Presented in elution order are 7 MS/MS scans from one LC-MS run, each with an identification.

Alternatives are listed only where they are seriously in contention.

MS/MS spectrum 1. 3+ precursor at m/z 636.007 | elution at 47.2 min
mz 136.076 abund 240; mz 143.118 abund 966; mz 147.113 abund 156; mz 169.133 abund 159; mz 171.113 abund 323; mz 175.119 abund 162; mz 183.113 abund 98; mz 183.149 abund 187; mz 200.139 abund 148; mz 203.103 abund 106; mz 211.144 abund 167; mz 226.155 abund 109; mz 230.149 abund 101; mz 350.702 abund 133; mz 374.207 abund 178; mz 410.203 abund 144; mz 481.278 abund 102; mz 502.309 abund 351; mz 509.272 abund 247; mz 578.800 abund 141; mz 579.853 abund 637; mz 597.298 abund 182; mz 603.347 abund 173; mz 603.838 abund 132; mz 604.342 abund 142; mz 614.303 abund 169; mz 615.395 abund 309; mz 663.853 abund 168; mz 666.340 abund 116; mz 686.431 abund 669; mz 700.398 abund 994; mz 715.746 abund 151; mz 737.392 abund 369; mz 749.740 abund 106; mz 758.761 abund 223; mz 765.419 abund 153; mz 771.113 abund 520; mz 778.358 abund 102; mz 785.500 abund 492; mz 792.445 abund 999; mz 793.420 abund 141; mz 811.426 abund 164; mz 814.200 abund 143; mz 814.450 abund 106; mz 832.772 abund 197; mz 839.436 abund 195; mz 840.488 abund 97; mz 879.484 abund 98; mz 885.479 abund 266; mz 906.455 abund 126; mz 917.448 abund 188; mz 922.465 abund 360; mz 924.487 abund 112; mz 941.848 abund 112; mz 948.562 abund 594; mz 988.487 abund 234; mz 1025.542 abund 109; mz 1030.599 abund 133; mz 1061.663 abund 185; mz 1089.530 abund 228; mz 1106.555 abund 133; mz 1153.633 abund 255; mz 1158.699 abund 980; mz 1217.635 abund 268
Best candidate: AANPKDPVEVGQPSEVLR
Conf.: fairly confident, 90%
Alternative assignments: -
Theoretical neutral mass: 1904.9956 Da | Measured neutral mass: 1904.999 Da | Order not fixed by the main ion series: A1-D6, P7-V8, G11-Q12, S14-L17
Ion assignments: 175.119 is y1 | 603.347 is y5 | 700.398 is y6 | 350.702 is y6^2 | 885.479 is y8 | 597.298 is b6 | 793.420 is b8 | 922.465 is b9 | 811.426 is y7-NH3

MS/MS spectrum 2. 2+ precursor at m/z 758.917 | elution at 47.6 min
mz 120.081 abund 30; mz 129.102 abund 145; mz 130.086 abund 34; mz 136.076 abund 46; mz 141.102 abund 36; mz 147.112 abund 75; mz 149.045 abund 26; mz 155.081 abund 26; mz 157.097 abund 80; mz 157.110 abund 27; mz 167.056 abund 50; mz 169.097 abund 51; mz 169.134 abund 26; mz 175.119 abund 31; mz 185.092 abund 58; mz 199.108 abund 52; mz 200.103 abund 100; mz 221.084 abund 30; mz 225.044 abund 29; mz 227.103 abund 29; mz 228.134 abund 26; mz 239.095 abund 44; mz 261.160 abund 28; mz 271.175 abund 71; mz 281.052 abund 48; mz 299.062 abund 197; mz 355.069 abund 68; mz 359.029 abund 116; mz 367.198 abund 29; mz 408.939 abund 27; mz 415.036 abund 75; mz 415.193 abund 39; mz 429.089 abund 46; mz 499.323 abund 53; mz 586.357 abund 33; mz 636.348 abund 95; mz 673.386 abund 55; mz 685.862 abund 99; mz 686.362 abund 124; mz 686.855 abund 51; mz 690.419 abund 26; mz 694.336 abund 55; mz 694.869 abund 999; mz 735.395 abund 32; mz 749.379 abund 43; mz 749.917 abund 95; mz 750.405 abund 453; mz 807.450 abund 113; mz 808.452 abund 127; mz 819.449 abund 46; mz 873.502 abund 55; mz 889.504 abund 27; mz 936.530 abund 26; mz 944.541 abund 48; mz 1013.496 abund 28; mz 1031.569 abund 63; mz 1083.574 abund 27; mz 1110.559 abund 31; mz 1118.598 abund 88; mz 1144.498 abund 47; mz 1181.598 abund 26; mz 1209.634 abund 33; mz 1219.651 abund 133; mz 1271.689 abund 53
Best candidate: REELSNVLAAMRK
Conf.: fairly confident, 90%
Alternative assignments: -
Theoretical neutral mass: 1515.8191 Da | Measured neutral mass: 1515.819 Da | Order not fixed by the main ion series: R1-E3, L4-A10, M11-R12
Ion assignments: 147.112 is y1 | 415.193 is b3 | 1083.574 is b10 | 685.862 is b12^2 | 129.102 is y1-H2O | 130.086 is y1-NH3 | 749.917 is prec-H2O^2 | 750.405 is prec-NH3^2 | 686.362 is b12^2 13C
Probably mixed in: AGAVTSSASLSSPALAK, 2+, precursor 759.41. Ions: 200.103 is b3 | 499.323 is y5 | 586.357 is y6 | 673.386 is y7 | 873.502 is y9 | 944.541 is y10 | 1031.569 is y11 | 1118.598 is y12 | 1219.651 is y13

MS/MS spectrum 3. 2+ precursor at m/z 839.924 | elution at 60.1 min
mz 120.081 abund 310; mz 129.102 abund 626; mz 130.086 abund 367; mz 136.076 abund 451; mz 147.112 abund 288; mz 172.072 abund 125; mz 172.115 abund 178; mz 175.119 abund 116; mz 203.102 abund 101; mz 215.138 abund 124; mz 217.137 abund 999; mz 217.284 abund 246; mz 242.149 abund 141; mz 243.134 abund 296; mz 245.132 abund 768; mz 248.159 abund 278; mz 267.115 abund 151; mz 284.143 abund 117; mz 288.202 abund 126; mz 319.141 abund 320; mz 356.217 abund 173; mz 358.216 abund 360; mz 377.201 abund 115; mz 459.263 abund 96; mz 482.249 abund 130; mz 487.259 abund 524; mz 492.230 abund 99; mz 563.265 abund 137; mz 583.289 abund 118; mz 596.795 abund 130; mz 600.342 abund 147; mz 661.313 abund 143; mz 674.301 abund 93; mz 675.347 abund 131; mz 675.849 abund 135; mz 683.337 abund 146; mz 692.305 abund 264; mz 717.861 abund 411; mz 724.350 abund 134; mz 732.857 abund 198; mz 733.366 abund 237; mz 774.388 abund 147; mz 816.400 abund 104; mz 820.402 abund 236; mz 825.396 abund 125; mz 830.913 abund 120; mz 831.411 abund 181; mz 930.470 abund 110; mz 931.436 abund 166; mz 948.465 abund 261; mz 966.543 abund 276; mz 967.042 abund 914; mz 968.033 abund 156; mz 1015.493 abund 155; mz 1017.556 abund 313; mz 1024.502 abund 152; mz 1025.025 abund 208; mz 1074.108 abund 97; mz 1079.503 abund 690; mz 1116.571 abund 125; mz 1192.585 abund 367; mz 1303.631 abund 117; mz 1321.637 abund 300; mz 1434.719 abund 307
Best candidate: MILEIMQKEADETK
Conf.: confident, 99%
Alternative assignments: -
Theoretical neutral mass: 1677.8317 Da | Measured neutral mass: 1677.833 Da | Order not fixed by the main ion series: none
Ion assignments: 147.112 is y1 | 248.159 is y2 | 377.201 is y3 | 492.230 is y4 | 563.265 is y5 | 692.305 is y6 | 820.402 is y7 | 948.465 is y8 | 1079.503 is y9 | 1192.585 is y10 | 596.795 is y10^2 | 1321.637 is y11 | 661.313 is y11^2 | 1434.719 is y12 | 717.861 is y12^2 | 774.388 is y13^2 | 245.132 is b2 | 358.216 is b3 | 487.259 is b4 | 600.342 is b5 | 1116.571 is b9 | 129.102 is y1-H2O | 130.086 is y1-NH3 | 674.301 is y6-H2O | 931.436 is y8-NH3 | 1303.631 is y11-H2O | 217.137 is a2 | 459.263 is a4 | 830.913 is prec-H2O^2 | 831.411 is prec-NH3^2 | 215.138 is int(LE-CO) | 243.134 is int(LE) | 356.217 is int(ILE)

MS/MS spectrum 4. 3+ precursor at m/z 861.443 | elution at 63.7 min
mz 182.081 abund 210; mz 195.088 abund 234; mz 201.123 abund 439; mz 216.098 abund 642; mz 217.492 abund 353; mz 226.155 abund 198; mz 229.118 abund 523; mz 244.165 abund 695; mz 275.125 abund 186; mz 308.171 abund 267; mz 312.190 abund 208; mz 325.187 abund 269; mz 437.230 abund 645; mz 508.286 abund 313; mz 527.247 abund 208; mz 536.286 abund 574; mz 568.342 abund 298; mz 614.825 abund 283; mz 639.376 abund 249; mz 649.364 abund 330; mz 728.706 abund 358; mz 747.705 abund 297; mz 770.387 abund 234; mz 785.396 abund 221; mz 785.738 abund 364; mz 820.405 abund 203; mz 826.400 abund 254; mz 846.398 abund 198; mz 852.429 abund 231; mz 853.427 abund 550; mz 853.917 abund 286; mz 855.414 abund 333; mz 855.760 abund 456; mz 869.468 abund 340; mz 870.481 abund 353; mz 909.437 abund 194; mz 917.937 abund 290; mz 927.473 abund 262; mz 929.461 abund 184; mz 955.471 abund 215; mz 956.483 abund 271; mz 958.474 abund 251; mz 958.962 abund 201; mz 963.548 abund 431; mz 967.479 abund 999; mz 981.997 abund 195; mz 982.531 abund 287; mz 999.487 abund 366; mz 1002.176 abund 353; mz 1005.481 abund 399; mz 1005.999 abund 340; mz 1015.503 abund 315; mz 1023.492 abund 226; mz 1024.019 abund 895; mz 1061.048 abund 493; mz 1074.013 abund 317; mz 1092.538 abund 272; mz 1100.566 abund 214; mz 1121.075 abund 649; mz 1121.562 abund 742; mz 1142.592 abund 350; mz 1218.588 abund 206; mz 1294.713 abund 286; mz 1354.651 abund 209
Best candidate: DLIGHIVEFSQDQHGSRFIQQK
Conf.: fairly confident, 90%
Alternative assignments: -
Theoretical neutral mass: 2581.3037 Da | Measured neutral mass: 2581.307 Da | Order not fixed by the main ion series: D1-L2, F9-D12, Q13-H14, G15-Q21
Ion assignments: 963.548 is y8 | 614.825 is y10^2 | 853.427 is y14^2 | 917.937 is y15^2 | 967.479 is y16^2 | 1024.019 is y17^2 | 1092.538 is y18^2 | 1121.075 is y19^2 | 747.705 is y19^3 | 229.118 is b2 | 536.286 is b5 | 649.364 is b6 | 325.187 is b6^2 | 1354.651 is b12 | 1218.588 is b21^2 | 909.437 is y15-NH3^2 | 958.474 is y16-H2O^2 | 958.962 is y16-NH3^2 | 1015.503 is y17-NH3^2 | 201.123 is a2 | 508.286 is a5 | 855.760 is prec-NH3^3 | 308.171 is int(IGH)

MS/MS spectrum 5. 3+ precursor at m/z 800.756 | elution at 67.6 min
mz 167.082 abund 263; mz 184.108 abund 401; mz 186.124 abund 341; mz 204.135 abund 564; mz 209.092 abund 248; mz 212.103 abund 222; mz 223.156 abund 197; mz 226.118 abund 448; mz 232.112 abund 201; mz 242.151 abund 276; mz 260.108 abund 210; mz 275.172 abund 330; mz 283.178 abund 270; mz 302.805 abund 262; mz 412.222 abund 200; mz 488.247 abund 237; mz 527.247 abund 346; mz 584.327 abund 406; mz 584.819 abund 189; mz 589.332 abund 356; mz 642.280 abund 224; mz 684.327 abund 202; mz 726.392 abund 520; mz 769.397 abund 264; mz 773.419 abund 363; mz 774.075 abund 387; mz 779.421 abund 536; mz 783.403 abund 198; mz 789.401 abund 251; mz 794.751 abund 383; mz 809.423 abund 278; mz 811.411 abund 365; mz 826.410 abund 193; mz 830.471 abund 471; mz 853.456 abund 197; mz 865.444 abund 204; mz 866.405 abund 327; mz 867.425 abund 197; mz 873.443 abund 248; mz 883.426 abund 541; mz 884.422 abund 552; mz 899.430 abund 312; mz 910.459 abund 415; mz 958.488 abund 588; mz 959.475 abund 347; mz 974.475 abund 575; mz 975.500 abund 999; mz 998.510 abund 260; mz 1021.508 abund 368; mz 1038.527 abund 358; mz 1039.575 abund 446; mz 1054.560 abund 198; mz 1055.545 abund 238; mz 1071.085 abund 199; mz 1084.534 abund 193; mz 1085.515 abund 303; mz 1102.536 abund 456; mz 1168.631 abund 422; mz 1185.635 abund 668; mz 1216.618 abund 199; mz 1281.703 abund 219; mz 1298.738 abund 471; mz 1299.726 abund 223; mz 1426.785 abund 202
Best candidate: QMLGERLFPLIQTM[Oxidation]HSNLAGK
Conf.: fairly confident, 90%
Alternative assignments: -
Theoretical neutral mass: 2399.2454 Da | Measured neutral mass: 2399.246 Da | Order not fixed by the main ion series: Q1-M2, L3-I11, T13-M14, S16-L18, G20-K21
Ion assignments: 204.135 is y2 | 275.172 is y3 | 589.332 is y6 | 726.392 is y7 | 974.475 is y9 | 1102.536 is y10 | 1071.085 is y19^2 | 260.108 is b2 | 1298.738 is b11 | 1426.785 is b12 | 186.124 is y2-H2O | 809.423 is y8-CH4SO | 1084.534 is y10-H2O | 1085.515 is y10-NH3 | 811.411 is b7-NH3 | 958.488 is b8-NH3 | 1054.560 is b9-H2O | 1055.545 is b9-NH3 | 1168.631 is b10-NH3 | 584.327 is b10-H2O^2 | 584.819 is b10-NH3^2 | 1281.703 is b11-NH3 | 232.112 is a2 | 779.421 is prec-CH4SO^3 | 794.751 is prec-H2O^3 | 242.151 is int(IQ)

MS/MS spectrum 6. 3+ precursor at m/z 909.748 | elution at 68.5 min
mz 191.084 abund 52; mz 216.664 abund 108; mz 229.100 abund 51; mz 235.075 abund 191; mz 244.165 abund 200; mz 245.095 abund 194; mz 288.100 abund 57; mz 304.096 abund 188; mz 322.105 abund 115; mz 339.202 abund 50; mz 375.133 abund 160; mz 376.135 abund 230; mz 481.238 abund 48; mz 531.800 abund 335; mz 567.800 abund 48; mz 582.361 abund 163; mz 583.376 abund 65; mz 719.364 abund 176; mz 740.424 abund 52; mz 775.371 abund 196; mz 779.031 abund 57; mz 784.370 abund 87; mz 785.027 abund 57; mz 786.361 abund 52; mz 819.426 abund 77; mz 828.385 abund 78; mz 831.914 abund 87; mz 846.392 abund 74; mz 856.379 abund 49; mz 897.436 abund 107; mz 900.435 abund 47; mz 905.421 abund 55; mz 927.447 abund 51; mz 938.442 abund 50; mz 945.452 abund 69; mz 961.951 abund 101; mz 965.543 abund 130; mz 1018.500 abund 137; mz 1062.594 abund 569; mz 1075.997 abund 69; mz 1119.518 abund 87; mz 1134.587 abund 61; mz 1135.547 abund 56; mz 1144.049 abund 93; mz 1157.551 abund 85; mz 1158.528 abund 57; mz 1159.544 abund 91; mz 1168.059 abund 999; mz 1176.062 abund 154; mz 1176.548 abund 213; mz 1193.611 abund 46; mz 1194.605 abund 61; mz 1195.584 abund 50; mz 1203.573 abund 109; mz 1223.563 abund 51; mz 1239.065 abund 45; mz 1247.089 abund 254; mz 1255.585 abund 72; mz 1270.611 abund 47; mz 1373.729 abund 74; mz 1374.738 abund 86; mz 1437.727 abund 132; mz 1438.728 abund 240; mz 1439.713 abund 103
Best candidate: SM[Oxidation]SAPSDLEMIGNEDLEFTRANQR
Conf.: fairly confident, 90%
Alternative assignments: -
Theoretical neutral mass: 2726.2276 Da | Measured neutral mass: 2726.222 Da | Order not fixed by the main ion series: S1-M2, G12-D15, L16-R24
Ion assignments: 1134.587 is y9 | 567.800 is y9^2 | 775.371 is y13^2 | 831.914 is y14^2 | 897.436 is y15^2 | 961.951 is y16^2 | 1018.500 is y17^2 | 1075.997 is y18^2 | 1119.518 is y19^2 | 1168.059 is y20^2 | 1203.573 is y21^2 | 1247.089 is y22^2 | 235.075 is b2 | 322.105 is b3 | 1159.544 is y20-NH3^2 | 304.096 is b3-H2O | 375.133 is b4-H2O
Probably mixed in: AAASAQTSSAVETLPM[Oxidation]MPPQSAPIQPK, 3+, precursor 909.12. Ions: 244.165 is y2 | 582.361 is y5 | 846.392 is b10 | 965.543 is y9 | 1062.594 is y10 | 1437.727 is y13

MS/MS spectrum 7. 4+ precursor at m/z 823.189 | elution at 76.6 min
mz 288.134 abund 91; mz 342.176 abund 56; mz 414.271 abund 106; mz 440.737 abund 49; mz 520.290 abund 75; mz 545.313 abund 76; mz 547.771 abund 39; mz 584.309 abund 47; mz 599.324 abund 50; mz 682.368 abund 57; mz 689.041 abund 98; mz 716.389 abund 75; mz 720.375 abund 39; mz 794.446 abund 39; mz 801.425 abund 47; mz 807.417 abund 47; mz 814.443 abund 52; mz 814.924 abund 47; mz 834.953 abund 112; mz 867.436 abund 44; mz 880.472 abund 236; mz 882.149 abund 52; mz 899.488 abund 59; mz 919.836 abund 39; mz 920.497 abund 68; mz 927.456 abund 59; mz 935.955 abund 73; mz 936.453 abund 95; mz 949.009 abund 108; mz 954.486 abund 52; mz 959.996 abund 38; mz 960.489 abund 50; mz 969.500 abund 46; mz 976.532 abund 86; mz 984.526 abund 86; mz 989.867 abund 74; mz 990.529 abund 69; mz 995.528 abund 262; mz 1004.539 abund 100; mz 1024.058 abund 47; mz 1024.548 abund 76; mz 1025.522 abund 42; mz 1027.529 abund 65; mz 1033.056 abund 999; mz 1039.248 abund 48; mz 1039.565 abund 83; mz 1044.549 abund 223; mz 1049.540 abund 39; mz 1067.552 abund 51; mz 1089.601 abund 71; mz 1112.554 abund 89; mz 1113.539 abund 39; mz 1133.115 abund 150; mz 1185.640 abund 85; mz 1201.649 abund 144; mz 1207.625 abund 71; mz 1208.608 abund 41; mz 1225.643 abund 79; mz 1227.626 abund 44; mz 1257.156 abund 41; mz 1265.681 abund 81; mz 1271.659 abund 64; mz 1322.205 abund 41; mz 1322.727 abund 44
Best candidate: GTFGGNIIQHSIPAVELRQPFFPTHMGPIK
Conf.: confident, 99%
Alternative assignments: -
Theoretical neutral mass: 3288.7230 Da | Measured neutral mass: 3288.727 Da | Order not fixed by the main ion series: G1-T2, G5-I7, L17-Q19, P20-F21, P23-T24, G27-K30
Ion assignments: 414.271 is y4 | 545.313 is y5 | 682.368 is y6 | 880.472 is y8 | 440.737 is y8^2 | 1027.529 is y9 | 1271.659 is y11 | 834.953 is y14^2 | 899.488 is y15^2 | 949.009 is y16^2 | 984.526 is y17^2 | 1033.056 is y18^2 | 689.041 is y18^3 | 1089.601 is y19^2 | 1133.115 is y20^2 | 1201.649 is y21^2 | 801.425 is y21^3 | 1265.681 is y22^2 | 1322.205 is y23^2 | 976.532 is y26^3 | 995.528 is y27^3 | 1044.549 is y28^3 | 1025.522 is b10 | 1112.554 is b11 | 1225.643 is b12 | 1024.058 is y18-H2O^2 | 1024.548 is y18-NH3^2 | 1257.156 is y22-NH3^2 | 288.134 is b3-H2O | 547.771 is b11-H2O^2 | 1207.625 is b12-H2O | 1208.608 is b12-NH3 | 342.176 is int(GGNI)

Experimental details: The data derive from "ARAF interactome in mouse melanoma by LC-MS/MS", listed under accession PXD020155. Taxonomy: Mus musculus. Peptides were generated by digestion with trypsin. Fragment spectra were generated by HCD and measured on Q Exactive HF-X.